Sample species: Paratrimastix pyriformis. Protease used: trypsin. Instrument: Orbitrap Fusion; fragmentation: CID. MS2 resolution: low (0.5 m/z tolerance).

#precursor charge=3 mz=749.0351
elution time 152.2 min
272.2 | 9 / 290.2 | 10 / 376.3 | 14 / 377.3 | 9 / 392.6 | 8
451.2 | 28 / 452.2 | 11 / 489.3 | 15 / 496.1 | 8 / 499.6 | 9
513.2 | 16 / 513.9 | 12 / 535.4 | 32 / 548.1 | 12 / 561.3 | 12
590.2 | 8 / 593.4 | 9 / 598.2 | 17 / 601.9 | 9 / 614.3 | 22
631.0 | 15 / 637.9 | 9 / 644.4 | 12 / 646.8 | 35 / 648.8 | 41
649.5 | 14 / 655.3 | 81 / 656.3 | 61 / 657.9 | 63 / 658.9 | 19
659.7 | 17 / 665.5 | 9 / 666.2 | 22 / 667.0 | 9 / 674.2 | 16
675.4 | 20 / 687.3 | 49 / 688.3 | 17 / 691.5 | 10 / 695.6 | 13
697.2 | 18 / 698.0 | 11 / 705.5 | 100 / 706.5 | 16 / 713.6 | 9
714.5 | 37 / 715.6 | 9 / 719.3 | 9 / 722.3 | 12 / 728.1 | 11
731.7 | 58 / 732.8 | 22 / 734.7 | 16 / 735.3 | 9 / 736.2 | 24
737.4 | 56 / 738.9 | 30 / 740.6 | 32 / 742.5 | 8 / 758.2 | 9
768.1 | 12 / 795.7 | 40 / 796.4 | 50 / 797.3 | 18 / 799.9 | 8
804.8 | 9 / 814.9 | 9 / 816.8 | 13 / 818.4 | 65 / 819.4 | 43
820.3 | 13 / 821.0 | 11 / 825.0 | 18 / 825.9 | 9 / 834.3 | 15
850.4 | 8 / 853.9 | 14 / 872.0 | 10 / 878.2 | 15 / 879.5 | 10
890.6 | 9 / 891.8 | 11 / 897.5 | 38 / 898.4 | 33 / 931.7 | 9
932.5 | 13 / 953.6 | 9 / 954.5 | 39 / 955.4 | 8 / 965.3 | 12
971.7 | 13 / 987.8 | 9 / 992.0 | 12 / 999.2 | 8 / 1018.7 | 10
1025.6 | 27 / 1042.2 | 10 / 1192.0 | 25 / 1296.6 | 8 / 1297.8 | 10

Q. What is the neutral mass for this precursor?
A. Multiplying (m/z − 1.00728) by 3 gives a neutral mass of 2244.083 Da.

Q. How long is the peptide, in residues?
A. A total of 16 residues.

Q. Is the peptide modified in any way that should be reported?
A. Yes, it bears a TMT 6/10/11-plex tag on the N-terminus.

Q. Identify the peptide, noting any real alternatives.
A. {"[+229.1629]-YYMPIQSDSLYGFFER": 0.99}

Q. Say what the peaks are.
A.
ion	m/z
y3	451.2
y3 M+1	452.2
y4	598.2
b8 2+	614.3
b9-H2O 2+	648.8
y5	655.3
b9 2+	657.9
b3	687.3
b3 M+1	688.3
b10-H2O 2+	705.5
b10 2+	714.5
y12 2+	731.7
b11 2+	795.7
y6	818.4
y6 M+1	819.4
b5-H2O	879.5
b5	897.5
b14 2+	971.7
b9-H2O	1296.6

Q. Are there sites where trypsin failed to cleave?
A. The peptide contains none.